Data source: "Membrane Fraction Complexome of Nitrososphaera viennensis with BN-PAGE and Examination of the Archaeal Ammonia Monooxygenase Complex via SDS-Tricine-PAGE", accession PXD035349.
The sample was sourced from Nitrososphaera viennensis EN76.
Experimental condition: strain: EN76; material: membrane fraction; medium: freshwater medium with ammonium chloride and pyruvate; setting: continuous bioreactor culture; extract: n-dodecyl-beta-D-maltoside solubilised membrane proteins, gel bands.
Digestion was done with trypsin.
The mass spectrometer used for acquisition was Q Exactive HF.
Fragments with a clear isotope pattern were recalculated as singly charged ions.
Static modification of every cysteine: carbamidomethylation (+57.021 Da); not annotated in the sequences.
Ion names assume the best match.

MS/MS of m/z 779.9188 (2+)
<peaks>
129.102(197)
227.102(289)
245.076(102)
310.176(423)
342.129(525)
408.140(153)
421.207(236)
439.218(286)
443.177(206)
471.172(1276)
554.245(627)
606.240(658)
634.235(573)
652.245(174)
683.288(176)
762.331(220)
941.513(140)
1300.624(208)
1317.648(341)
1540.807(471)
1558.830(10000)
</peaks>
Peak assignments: 941.51 (y9) | 1317.65 (y12 +PQE(na)) | 1300.62 (y12-NH3) | 1558.83 (precursor)
Match: IKPQEGPVQIQGSR, carrying a sodium ion in place of a proton (+21.982 Da) at an undetermined site
Assignment confidence: weak
Next best: nothing close
Observed mass: 1557.823 Da